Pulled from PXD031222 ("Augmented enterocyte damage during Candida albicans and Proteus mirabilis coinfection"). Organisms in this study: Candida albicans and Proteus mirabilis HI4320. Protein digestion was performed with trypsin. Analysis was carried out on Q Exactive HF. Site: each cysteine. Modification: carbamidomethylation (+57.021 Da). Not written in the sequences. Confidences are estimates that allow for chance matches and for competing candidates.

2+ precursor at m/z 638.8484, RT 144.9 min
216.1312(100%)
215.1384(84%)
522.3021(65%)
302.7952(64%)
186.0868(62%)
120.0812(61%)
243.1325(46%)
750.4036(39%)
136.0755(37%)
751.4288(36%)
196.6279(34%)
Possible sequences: {"EIANVLDLSFR": 0.90}
PTMs: none
Elemental formula: C57H93N15O18
Share of listed intensity explained: 57%
Observed mass: 1275.682 Da
Ion assignments: {"imm(F)": 120.0812, "int AN": 186.0868, "a2": 215.1384, "b2": 243.1325, "y4": 522.3021, "y6": 750.4036}